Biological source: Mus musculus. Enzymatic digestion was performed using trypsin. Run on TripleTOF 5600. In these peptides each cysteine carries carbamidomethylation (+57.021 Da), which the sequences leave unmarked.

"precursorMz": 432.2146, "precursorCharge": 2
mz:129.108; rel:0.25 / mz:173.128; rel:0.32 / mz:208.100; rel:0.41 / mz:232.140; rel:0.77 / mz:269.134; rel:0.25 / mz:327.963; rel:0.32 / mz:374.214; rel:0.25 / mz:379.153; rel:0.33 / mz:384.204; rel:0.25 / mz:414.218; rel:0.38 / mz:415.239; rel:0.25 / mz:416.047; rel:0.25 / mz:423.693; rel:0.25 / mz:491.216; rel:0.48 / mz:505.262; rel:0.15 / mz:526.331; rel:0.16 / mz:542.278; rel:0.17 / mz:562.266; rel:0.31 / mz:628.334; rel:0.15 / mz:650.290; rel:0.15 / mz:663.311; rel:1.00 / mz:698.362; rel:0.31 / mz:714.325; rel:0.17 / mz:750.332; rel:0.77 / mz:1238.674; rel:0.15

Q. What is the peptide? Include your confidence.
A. ISTASGDGR (prob. 99%)

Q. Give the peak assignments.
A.
173.13,a2
232.14,y2
423.69,precursor-NH3^2+
491.22,y5
562.27,y6
663.31,y7
750.33,y8

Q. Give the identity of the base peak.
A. Identity of m/z 663.311: y7 - the last 7 residues (TASGDGR), charge 1+.

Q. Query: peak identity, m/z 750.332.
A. Peak m/z 750.332 -> y8: the last 8 residues (STASGDGR), charge 1+.